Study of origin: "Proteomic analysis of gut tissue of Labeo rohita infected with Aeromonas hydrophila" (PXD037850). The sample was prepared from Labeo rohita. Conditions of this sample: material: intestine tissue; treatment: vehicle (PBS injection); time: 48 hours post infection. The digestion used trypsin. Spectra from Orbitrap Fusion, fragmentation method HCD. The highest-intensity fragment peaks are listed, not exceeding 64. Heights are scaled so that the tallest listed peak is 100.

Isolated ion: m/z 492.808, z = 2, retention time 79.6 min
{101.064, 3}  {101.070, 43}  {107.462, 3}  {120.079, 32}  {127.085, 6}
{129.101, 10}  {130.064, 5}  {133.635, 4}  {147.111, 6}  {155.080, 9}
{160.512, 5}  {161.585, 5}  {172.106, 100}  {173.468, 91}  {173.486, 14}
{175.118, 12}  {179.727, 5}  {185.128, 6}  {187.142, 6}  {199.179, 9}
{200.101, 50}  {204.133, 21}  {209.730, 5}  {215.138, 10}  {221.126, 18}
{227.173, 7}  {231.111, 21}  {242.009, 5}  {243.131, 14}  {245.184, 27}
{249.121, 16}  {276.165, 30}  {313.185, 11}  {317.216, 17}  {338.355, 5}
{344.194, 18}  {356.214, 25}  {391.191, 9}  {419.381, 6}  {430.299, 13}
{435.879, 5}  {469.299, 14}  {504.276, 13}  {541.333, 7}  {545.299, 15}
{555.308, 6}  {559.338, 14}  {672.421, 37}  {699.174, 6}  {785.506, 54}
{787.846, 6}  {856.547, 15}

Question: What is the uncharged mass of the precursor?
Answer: 983.601 Da [(m/z − 1.00728) × 2].

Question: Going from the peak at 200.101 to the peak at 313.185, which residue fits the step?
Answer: A residue mass of 113.084, that of leucine or isoleucine (L/I), matches the observed gap of 113.084.

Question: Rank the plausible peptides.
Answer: [+57.0215]-AALLELLGK (85%)

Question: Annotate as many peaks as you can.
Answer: 147.111 -> y1; 204.133 -> y2; 317.216 -> y3; 430.299 -> y4; 559.338 -> y5; 672.421 -> y6; 785.506 -> y7; 856.547 -> y8; 200.101 -> b2; 313.185 -> b3; 555.308 -> b5; 129.101 -> y1-H2O; 541.333 -> y5-H2O; 101.070 -> a1; 172.106 -> a2; 185.128 -> internal-AL; 199.179 -> internal-LL-CO; 215.138 -> internal-LE-CO; 227.173 -> internal-LL; 243.131 -> internal-LE; 356.214 -> internal-LLE; 469.299 -> internal-LLEL